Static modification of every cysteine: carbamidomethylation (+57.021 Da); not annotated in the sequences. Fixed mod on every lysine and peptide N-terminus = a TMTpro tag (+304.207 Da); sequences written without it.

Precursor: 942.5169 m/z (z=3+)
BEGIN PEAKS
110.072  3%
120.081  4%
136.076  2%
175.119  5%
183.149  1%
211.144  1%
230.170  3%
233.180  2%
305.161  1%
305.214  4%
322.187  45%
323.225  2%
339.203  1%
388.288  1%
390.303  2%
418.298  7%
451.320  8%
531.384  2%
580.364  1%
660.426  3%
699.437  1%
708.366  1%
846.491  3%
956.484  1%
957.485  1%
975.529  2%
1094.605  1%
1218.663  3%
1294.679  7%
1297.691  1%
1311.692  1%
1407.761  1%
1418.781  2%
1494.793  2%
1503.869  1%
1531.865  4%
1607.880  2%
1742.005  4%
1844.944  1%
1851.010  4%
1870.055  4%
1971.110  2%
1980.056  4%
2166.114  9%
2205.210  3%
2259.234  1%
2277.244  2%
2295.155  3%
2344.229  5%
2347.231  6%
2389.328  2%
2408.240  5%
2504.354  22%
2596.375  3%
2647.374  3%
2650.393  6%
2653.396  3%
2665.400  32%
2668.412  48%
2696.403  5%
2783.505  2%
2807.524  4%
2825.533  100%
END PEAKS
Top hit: LLEGEESRISLPIQTFSAIN(deam)FR (near certain, 99%)
Calculated monoisotopic mass: 2824.5295 Da; Precursor error: -0.2 ppm; Matched intensity: 64%; Bond coverage: 17 of 21; Protein's organism: Python bivittatus; Neutral mass: 2824.529 Da; Residues whose order the peaks leave open: G4-E5, S7-R8, P12-I13, A18-I19
Explained peaks:
BEGIN PEAKS
110.072  3% <unknown>
120.081  4% <F immonium>
136.076  2% <unknown>
175.119  5% <y1>
183.149  1% <unknown>
211.144  1% <unknown>
230.170  3% <unknown>
233.180  2% <unknown>
305.161  1% <y2-NH3>
305.214  4% <whole tag>
322.187  45% <y2>
323.225  2% <unknown>
339.203  1% <int. PIQ>
388.288  1% <unknown>
390.303  2% <a1>
418.298  7% <b1>
451.320  8% <unknown>
531.384  2% <b2>
580.364  1% <unknown>
660.426  3% <b3>
699.437  1% <b4-H2O>
708.366  1% <y6>
846.491  3% <b5>
956.484  1% <y8>
957.485  1% <y8 M+1>
975.529  2% <b6>
1094.605  1% <unknown>
1218.663  3% <b8>
1294.679  7% <y11>
1297.691  1% <unknown>
1311.692  1% <unknown>
1407.761  1% <y12>
1418.781  2% <b10>
1494.793  2% <y13>
1503.869  1% <a11>
1531.865  4% <b11>
1607.880  2% <y14>
1742.005  4% <b13>
1844.944  1% <unknown>
1851.010  4% <y16>
1870.055  4% <b14>
1971.110  2% <b15>
1980.056  4% <y17>
2166.114  9% <y19>
2205.210  3% <b17>
2259.234  1% <b18-NH3>
2277.244  2% <unknown>
2295.155  3% <y20>
2344.229  5% <unknown>
2347.231  6% <unknown>
2389.328  2% <b19>
2408.240  5% <y21>
2504.354  22% <b20>
2596.375  3% <unknown>
2647.374  3% <unknown>
2650.393  6% <unknown>
2653.396  3% <unknown>
2665.400  32% <unknown>
2668.412  48% <unknown>
2696.403  5% <unknown>
2783.505  2% <unknown>
2807.524  4% <unknown>
2825.533  100% <precursor>
END PEAKS

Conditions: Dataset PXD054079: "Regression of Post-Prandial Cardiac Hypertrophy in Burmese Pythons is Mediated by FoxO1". Source species: Python bivittatus. Conditions of this sample: material: heart ventricle tissue; mixed: pooled feeding timepoints (TMT multiplex). Digestion of the proteins employed trypsin. These spectra were measured on Q Exactive HF-X. Fragment peaks have been charge-reduced to 1+ wherever their charge could be determined.